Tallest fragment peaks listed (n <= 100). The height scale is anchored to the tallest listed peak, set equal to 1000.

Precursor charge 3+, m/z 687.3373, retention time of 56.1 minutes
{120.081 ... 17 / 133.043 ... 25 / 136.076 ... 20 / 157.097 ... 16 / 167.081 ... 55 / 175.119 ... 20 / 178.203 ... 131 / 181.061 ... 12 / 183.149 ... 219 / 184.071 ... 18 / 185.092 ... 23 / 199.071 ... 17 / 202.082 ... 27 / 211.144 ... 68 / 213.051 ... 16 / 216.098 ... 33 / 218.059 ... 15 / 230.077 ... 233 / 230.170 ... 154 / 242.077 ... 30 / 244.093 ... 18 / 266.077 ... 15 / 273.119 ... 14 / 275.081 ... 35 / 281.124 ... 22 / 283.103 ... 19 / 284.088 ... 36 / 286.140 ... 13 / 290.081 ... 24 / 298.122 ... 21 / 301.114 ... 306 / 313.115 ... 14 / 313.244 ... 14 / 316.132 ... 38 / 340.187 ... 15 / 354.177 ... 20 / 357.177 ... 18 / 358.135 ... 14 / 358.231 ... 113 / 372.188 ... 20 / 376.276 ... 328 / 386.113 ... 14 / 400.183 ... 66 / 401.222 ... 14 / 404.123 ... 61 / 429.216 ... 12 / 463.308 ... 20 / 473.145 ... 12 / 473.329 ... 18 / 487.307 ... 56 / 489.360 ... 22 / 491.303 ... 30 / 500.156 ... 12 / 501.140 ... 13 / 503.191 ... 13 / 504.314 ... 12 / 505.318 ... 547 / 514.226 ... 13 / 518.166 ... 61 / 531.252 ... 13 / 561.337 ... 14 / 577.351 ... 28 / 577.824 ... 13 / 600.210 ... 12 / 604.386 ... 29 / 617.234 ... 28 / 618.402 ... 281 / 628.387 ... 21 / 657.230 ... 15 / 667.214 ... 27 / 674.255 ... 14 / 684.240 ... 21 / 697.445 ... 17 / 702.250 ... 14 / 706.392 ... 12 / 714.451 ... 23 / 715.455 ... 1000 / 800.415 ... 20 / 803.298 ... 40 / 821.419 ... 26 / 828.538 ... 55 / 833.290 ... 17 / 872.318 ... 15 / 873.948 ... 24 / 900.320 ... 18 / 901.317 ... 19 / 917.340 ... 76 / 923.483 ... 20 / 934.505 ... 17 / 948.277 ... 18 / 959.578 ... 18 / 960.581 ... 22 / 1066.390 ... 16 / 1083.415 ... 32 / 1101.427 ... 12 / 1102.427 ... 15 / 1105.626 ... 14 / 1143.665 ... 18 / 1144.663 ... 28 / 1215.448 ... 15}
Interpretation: NDAVGGC[Carbamidomethyl]ENPSMIPIEK[TMT6plex]
P(correct): 99%
Modifications: carbamidomethylation on C7 and a TMT 6/10/11-plex tag on K17; Elemental formula: C83[13C]4H143N22[15N]O30S2; Theoretical neutral mass: 2058.9917 Da; Precursor error: -0.8 ppm; Matched intensity: 80%; Cleavages seen: 13 of 16; Source protein: Peroxisomal succinyl-coenzyme A thioesterase (Acot4, Q8BWN8); Position in protein: 297-313; Organism: Mus musculus; Order not shown by the fragments: N1-D2, P10-S11
Peak labels: 133.043: immonium C(cam), 157.097: int. VG, 167.081: int. PS-H2O, 183.149: int. IP-CO, 185.092: int. PS, 202.082: a2, 211.144: int. IP, 213.051: b2-NH3, 216.098: int. EN-CO, 218.059: int. GC[Carbamidomethyl], 230.077: b2, 230.170: whole tag, 244.093: int. EN, 273.119: a3, 275.081: int. GGC[Carbamidomethyl], 283.103: b3-H2O, 284.088: b3-NH3, 286.140: int. DAV, 290.081: int. C[Carbamidomethyl]E, 298.122: int. PSM-H2O, 301.114: b3, 316.132: int. PSM, 340.187: int. PIE, 358.231: y4^2, 372.188: a4, 376.276: y1, 386.113: int. C[Carbamidomethyl]EN-H2O, 400.183: b4, 404.123: int. C[Carbamidomethyl]EN, 429.216: int. PSMI, 487.307: y2-H2O, 505.318: y2, 514.226: b6, 618.402: y3, 657.230: b7-NH3, 674.255: b7, 697.445: y4-H2O, 715.455: y4, 803.298: b8, 828.538: y5, 900.320: b9-NH3, 901.317: b9-NH3 M+1, 917.340: b9, 959.578: y6, 1083.415: b11-H2O, 1101.427: b11, 1102.427: b11 M+1, 1143.665: y8, 1215.448: b12-NH3

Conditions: Organism: Mus musculus. Experimental condition: run type: fraction series; material: liver; genotype: Hlcs floxed; time: 24 h fasted; tmt mix: eGFP-injected control and iCre-injected Hlcs liver knockout; fraction: 22. The sample was digested using trypsin. Acquisition: HCD on Orbitrap Fusion Lumos.